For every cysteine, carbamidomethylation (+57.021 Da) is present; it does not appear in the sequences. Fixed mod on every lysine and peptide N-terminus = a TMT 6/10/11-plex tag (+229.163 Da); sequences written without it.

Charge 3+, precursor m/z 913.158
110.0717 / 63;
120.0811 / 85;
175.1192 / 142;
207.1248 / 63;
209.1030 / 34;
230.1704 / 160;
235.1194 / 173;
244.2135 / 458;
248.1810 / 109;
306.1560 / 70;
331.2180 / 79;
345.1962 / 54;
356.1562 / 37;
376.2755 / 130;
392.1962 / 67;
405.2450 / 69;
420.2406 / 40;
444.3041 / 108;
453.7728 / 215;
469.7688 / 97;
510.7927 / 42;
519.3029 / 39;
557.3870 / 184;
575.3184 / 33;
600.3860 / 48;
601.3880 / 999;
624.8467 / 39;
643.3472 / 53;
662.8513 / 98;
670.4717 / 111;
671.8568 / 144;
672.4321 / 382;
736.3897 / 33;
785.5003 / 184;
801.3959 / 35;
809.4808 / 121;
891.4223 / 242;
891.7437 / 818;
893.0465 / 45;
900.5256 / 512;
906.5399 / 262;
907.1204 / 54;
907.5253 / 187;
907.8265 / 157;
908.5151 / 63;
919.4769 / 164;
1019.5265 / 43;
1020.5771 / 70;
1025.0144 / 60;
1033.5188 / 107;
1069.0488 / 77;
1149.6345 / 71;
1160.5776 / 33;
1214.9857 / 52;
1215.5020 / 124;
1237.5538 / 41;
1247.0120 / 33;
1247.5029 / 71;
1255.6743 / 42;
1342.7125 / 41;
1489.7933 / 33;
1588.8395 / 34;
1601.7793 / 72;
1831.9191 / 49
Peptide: TLIIDDPSGNSFVENPHAPQK
Confidence in the match: 0.99
Formula: C116[13C]8H195N29[15N]2O38; Bonds covered: 16 of 20; Source protein: Zinc finger protein ZPR1 (Zpr1, A6J476); Organism: Rattus norvegicus; Neutral mass: 2736.452 Da
Fragment assignments: 110.0717 imm. H, 120.0811 imm. F, 207.1248 PH-CO internal, 209.1030 HA internal, 230.1704 whole tag, 235.1194 PH internal, 306.1560 PHA internal, 331.2180 b1, 356.1562 PSGN internal, 376.2755 y1, 405.2450 y5^2, 444.3041 b2, 453.7728 y6^2, 510.7927 y7^2, 557.3870 b3, 575.3184 y8^2, 601.3880 y3, 624.8467 y9^2, 670.4717 b4, 672.4321 y4, 785.5003 b5, 809.4808 y5, 900.5256 b6, 906.5399 y6, 919.4769 y15^2, 1020.5771 y7, 1025.0144 b17-NH3^2, 1033.5188 b17^2, 1069.0488 b18^2, 1149.6345 y8, 1255.6743 b10, 1342.7125 b11, 1489.7933 b12, 1588.8395 b13, 1831.9191 b15

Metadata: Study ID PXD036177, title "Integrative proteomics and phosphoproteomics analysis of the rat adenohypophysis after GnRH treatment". Species: Rattus norvegicus. Sample conditions: material: adenohypophysis; multiplexed conditions: negative control and GnRH (gonadorelin) treated. Cleavage enzyme: trypsin. Mass spectrometer Q Exactive HF, fragmentation HCD.